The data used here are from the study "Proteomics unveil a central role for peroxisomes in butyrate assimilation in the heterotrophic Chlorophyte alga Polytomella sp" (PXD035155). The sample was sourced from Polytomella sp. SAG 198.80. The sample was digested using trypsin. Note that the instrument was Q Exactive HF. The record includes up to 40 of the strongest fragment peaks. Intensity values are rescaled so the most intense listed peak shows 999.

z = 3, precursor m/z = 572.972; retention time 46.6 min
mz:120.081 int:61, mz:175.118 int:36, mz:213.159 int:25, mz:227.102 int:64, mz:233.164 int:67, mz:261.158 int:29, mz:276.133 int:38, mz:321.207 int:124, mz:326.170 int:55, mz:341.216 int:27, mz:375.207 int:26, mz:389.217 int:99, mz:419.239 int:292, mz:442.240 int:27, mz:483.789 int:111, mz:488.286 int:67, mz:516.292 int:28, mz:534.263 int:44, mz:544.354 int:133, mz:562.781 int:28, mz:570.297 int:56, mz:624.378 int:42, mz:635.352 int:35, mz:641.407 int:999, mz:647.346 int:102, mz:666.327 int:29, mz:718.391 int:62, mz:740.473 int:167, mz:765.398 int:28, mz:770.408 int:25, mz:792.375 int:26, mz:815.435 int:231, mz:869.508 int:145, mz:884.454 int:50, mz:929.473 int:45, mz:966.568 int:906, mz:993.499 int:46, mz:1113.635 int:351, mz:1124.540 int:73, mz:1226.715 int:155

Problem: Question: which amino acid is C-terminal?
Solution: Arginine, R.

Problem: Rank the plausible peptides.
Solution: QLFAQVTNPAIDPFR (99%)

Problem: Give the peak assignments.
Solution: imm. F = 120.08, y(1) = 175.12, internal IDP = 326.17, b(3) = 389.22, y(3) = 419.24, b(4)-18 = 442.24, y(4) = 534.26, b(5)-18 = 570.30, y(5) = 647.35, y(6) = 718.39, b(7)-18 = 770.41, y(7) = 815.44, b(8)-18 = 884.45, y(8) = 929.47
Probable second peptide in the scan: IFQVIFPEVPGALKR [z=3] - b(2) = 261.16, b(4) = 488.29, y(5) = 544.35, y(6) = 641.41, y(7) = 740.47, y(9) = 966.57, y(10) = 1113.64, y(11) = 1226.72